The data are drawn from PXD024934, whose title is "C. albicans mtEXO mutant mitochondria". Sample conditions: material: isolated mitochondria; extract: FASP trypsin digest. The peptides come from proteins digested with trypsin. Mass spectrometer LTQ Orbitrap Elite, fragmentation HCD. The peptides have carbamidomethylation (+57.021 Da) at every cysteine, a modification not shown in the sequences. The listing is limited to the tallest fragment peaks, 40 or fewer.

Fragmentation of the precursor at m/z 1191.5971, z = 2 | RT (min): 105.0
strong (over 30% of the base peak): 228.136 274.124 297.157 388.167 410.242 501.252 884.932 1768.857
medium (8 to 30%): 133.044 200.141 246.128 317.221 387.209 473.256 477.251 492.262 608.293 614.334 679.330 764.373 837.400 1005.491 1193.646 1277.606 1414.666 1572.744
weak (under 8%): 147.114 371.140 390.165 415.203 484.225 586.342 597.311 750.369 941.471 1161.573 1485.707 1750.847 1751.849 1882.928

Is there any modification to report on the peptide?
Nope.

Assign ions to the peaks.
147.114 → y1 +K
317.221 → y3 +GL
477.251 → y4 +C
608.293 → y5 +M
679.330 → y6 +A
750.369 → y7 +A
837.400 → y8 +S
1005.491 → y10 +PA
1277.606 → y13 +GTN
1414.666 → y14 +H
1485.707 → y15 +A
1572.744 → y16 +S
1768.857 → y18 +PV
884.932 → y18++
941.471 → y19++ +I
228.136 → b2 +NI
388.167 → b3 +C
501.252 → b4 +L
614.334 → b5 +I
1750.847 → y18-H2O
371.140 → b3-NH3
484.225 → b4-NH3
597.311 → b5-NH3
200.141 → a2
473.256 → a4
586.342 → a5
246.128 → internal IC-CO
274.124 → internal IC
387.209 → internal ICL
492.262 → internal PVSAH
133.044 → Imm-C(cam)
1751.849 → y18-H2O iso1

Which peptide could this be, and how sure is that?
#1 NICLIPVSAHGTNPASAAMCGLK: 0.99

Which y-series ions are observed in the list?
y1, y3, y4, y5, y6, y7, y8, y10, y13, y14, y15, y16, y18 and y19.

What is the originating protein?
Glycine cleavage system P protein (GCV2, A0A1D8PE97), residues 625 to 647.

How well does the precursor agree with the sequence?
Compared with the calculated m/z (1191.5900), the error amounts to +6.0 ppm.

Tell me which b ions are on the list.
b2, b3, b4 and b5.